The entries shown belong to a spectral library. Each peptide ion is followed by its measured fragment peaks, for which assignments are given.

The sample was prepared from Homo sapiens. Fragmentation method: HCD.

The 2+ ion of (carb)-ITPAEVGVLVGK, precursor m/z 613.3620
120.081; 8,
129.102; 100 [a1],
130.086; 8 [y1-NH3],
132.102; 12,
136.076; 11,
141.102; 27 [internal-PA-CO],
147.113; 17 [y1],
157.097; 73 [b1],
169.097; 33 [internal-PA],
171.113; 8 [internal-TP-CO],
175.119; 10,
181.097; 5 [internal-TP-H2O],
183.149; 5,
186.124; 9 [y2-H2O],
187.144; 6,
199.108; 6 [internal-TP],
201.123; 6,
204.134; 40 [y2],
212.201; 27,
215.139; 12,
244.165; 6,
245.186; 6,
256.165; 6 [internal-VGV],
258.145; 16 [b2],
270.145; 8 [internal-TPA],
270.181; 12 [internal-GVL],
272.124; 18,
298.140; 50 [internal-PAE],
300.156; 8 [internal-AEV],
303.203; 31 [y3],
339.203; 6,
357.068; 8,
357.177; 6 [internal-AEVG],
367.198; 8,
369.214; 7,
369.249; 19 [internal-VGVL],
371.193; 13,
385.209; 6 [internal-EVGV],
397.208; 24 [internal-PAEV],
399.187; 8 [internal-TPAE],
416.287; 28 [y4],
436.220; 6,
454.229; 19 [internal-PAEVG],
456.245; 6,
468.318; 5,
475.787; 7 [y10-H2O++],
484.792; 45 [y10++],
498.292; 6,
515.355; 6 [y5],
525.304; 9,
553.298; 26 [internal-PAEVGV],
567.315; 6,
569.327; 10,
572.377; 47 [y6],
638.387; 11,
666.382; 27,
671.446; 35 [y7],
743.443; 5,
765.452; 10,
782.480; 6 [y8-H2O],
800.488; 34 [y8],
856.530; 6,
871.527; 45 [y9],
968.578; 53 [y10]
Certainty: 99%

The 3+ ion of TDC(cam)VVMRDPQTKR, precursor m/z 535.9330
101.071; 14 [imm. Q],
110.071; 16,
120.081; 26,
129.065; 20,
129.102; 38,
133.043; 59 [imm. C(cam)],
133.127; 12,
136.075; 24,
137.116; 28,
138.055; 11,
145.096; 12,
151.137; 9,
167.055; 10,
171.076; 26,
175.118; 33 [y1],
181.138; 14,
185.127; 10,
189.086; 36 [a2],
203.102; 10,
217.081; 43 [b2],
229.100; 11,
232.111; 16,
242.149; 10,
246.126; 86,
248.190; 13,
249.159; 14,
274.121; 20,
286.103; 15,
299.061; 42,
315.189; 47 [y5++],
377.111; 22 [b3],
404.260; 11 [y3],
415.035; 10,
458.763; 20,
478.725; 12,
502.238; 12,
516.273; 40 [y8++],
519.285; 14,
525.821; 18,
526.317; 44,
530.259; 12 [precursor-NH3+++],
537.786; 27,
557.295; 10 [y9-NH3++],
565.806; 100 [y9++],
570.272; 21,
601.311; 14,
615.341; 75 [y10++],
629.371; 68 [y5],
666.833; 11,
686.848; 13 [y11-NH3++],
695.356; 95 [y11++],
710.384; 10,
728.324; 14,
752.868; 34 [y12++],
753.368; 37 [y12++ isotope],
761.339; 32,
788.427; 16,
793.380; 20,
797.416; 38,
801.406; 20,
829.430; 12,
833.416; 10,
876.364; 11,
977.416; 21 [b8]
Certainty: 99%

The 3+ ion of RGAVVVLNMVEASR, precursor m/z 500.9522
119.050; 3,
129.103; 3,
136.077; 44,
155.083; 6,
157.109; 3 [y1-H2O],
158.093; 8 [y1-NH3],
170.094; 6,
173.093; 3,
175.120; 32 [y1],
183.078; 5,
183.114; 3,
185.166; 4,
187.145; 3,
201.125; 3 [internal-VE-CO],
203.122; 5,
218.097; 4 [internal-NM-CO],
228.136; 17 [internal-LN],
229.119; 4 [internal-VE],
245.126; 8 [y2-NH3],
246.091; 5 [internal-NM],
262.153; 9 [y2],
266.150; 4,
288.205; 13,
291.692; 3 [b6++],
299.141; 8,
316.163; 4 [y3-NH3],
327.205; 3 [internal-VLN],
333.190; 39 [y3],
342.151; 3,
345.161; 3 [internal-NMV],
356.243; 6 [a4],
384.237; 15 [b4],
413.224; 3,
444.224; 14 [y4-H2O],
445.220; 5,
455.312; 25 [a5],
462.234; 84 [y4],
466.281; 4 [b5-NH3],
474.285; 30,
483.307; 66 [b5],
544.282; 3,
554.381; 41 [a6],
561.303; 68 [y5],
582.376; 100 [b6],
620.394; 3,
637.349; 17,
667.466; 14 [a7],
668.477; 5,
692.343; 26 [y6],
695.461; 26 [b7],
712.486; 3,
744.370; 3,
781.505; 5 [a8],
789.362; 7 [y7-NH3],
792.477; 3 [b8-NH3],
800.406; 6,
806.386; 27 [y7],
809.504; 43 [b8],
835.522; 12,
902.432; 5,
912.553; 6 [a9],
919.467; 5 [y8],
940.546; 11 [b9],
941.537; 5
Certainty: 99%